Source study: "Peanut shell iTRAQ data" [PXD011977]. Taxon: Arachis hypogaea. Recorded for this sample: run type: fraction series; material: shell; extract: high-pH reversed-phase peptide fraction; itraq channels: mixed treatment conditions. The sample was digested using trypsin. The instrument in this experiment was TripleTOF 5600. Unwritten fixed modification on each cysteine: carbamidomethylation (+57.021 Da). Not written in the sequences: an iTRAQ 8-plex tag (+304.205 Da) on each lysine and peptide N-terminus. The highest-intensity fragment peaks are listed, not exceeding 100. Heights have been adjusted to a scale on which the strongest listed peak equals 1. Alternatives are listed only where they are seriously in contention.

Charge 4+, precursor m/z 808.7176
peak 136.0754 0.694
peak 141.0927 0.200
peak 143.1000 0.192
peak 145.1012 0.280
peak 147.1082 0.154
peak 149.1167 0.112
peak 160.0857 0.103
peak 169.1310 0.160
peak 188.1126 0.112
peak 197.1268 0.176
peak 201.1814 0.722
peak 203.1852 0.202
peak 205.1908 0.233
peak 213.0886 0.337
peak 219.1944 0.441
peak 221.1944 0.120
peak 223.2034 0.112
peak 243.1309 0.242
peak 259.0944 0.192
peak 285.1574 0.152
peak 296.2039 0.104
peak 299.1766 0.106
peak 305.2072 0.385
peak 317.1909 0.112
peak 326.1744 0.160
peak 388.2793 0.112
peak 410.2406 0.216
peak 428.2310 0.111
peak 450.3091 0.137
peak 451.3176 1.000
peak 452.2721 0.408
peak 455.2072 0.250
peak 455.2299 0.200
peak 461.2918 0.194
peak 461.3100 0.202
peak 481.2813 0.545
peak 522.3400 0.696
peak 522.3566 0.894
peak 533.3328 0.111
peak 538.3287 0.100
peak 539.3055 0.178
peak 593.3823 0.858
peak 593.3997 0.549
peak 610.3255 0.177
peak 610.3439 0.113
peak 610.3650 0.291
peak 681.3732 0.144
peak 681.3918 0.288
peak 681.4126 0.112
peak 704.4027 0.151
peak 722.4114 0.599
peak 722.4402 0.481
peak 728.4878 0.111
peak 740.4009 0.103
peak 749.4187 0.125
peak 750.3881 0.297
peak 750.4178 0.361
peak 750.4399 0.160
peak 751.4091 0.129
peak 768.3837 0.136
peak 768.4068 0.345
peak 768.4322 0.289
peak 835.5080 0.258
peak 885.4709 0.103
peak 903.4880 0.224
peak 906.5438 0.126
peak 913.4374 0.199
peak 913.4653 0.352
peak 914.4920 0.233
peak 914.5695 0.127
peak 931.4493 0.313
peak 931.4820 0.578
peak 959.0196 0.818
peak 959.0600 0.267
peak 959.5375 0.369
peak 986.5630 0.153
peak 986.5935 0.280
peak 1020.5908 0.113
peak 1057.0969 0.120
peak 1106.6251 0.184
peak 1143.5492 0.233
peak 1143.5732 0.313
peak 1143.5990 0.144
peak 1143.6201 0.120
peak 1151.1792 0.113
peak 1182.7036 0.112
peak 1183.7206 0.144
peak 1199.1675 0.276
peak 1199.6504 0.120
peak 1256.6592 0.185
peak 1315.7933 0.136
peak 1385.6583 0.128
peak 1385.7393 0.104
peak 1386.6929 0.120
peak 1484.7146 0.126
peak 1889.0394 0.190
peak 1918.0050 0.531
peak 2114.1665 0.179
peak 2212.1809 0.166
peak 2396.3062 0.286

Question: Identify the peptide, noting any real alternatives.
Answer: {"FSAASYPDLEVKPVVNALEAAK": "almost certain"}

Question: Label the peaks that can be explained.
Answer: [(451.3176, "y1"), (522.3566, "y2"), (593.3997, "y3"), (722.4402, "y4"), (835.5080, "y5"), (906.5438, "y6"), (1020.5908, "y7"), (1315.7933, "y10"), (1151.1792, "y16++"), (452.2721, "b1"), (539.3055, "b2"), (610.3439, "b3"), (681.3918, "b4"), (768.4068, "b5"), (931.4820, "b6"), (1143.5732, "b8"), (1256.6592, "b9"), (959.0196, "b12++"), (1057.0969, "b14++"), (1106.6251, "b15++"), (1199.1675, "b17++"), (750.4178, "b5-H2O"), (913.4653, "b6-H2O"), (903.4880, "a6"), (285.1574, "VNA internal"), (410.2406, "PVVN internal"), (136.0754, "immonium Y")]

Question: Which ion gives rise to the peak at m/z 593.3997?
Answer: The peak at m/z 593.3997 is the ion y3, which here means the last 3 residues (AAK), charge 1+.

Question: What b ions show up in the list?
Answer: b1, b2, b3, b4, b5, b6, b8, b9, b12, b14, b15 and b17.